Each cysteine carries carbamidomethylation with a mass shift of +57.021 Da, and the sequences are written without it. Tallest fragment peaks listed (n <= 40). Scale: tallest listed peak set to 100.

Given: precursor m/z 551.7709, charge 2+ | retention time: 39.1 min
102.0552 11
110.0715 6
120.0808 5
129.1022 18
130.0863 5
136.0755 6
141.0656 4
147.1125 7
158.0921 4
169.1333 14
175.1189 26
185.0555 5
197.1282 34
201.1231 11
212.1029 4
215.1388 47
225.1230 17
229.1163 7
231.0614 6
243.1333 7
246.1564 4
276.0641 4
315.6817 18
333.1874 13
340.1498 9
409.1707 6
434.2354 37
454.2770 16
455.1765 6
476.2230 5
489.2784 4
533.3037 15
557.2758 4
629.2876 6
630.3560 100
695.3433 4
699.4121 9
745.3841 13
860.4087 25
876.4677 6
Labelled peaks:
y6: 630.3560
a2: 215.1388
y4: 434.2354
int. PV: 197.1282
y1: 175.1189
y8: 860.4087
y6^2: 315.6817
b2-H2O: 225.1230
y5: 533.3037
int. PV-CO: 169.1333
y7: 745.3841
y3: 333.1874
a1: 102.0552
int. VT: 201.1231
b3-H2O: 340.1498
b2: 243.1333
int. LD: 229.1163
int. DD: 231.0614
b4-H2O: 455.1765
y2: 246.1564
y1-NH3: 158.0921
Leading candidate: ELDDPVTSAR
How sure: 99%
Mods: none
Calculated monoisotopic mass: 1101.5302 Da
Mass error: -2.7 ppm
Intensity explained: 77%
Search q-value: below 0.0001
Protein: Arf-GAP with Rho-GAP domain, ANK repeat and PH domain-containing protein 3 (ARAP3, Q8WWN8)
Position in protein: 986-995

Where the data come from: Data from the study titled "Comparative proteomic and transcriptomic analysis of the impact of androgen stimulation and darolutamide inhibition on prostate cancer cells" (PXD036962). Source organism: Homo sapiens. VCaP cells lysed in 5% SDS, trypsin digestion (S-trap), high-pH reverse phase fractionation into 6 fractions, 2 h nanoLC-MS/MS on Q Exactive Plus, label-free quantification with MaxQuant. Conditions of this sample: strain: VCaP; material: prostate cancer cell line. Digestion was done with trypsin. MS2 spectra: HCD, acquired on Q Exactive Plus.